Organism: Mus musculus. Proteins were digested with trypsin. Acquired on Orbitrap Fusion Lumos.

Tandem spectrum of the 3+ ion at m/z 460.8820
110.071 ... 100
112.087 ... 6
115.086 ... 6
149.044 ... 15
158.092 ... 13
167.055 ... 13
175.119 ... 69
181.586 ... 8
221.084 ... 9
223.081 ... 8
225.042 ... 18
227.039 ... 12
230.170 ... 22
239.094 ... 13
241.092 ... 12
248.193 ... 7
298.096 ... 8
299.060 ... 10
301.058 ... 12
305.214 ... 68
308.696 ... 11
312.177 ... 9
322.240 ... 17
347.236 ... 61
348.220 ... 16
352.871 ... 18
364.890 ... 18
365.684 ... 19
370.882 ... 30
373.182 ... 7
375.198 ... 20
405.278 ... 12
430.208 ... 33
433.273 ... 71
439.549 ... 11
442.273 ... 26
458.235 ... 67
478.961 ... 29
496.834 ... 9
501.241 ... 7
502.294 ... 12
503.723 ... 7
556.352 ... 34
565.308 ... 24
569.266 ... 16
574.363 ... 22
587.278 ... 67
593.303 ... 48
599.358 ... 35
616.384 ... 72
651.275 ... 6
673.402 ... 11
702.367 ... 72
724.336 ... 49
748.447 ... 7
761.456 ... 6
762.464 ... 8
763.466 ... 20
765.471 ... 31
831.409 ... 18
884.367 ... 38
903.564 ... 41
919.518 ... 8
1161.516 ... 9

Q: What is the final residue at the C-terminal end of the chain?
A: Arginine, R.

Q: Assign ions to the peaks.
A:
imm(H): 110.07
imm(R-NH3): 112.09
y1-NH3: 158.09
y1: 175.12
tag ion: 305.21
b3²⁺: 365.68
y3: 375.20
a1: 405.28
b4²⁺: 430.21
b1: 433.27
prec-CH4SO³⁺: 439.55
y4-CH4SO: 458.24
b5²⁺: 503.72
a2: 565.31
y5-CH4SO: 587.28
b2: 593.30
y5: 651.28
a3: 702.37
y6-CH4SO: 724.34
y7-CH4SO: 884.37

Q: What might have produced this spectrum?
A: [+304.2071]-QC[+57.0215]HEM[+15.9949]AER
Estimated probability: 0.99

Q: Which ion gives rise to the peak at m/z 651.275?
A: m/z 651.275: y5, the last 5 residues (EMAER), charge 1+.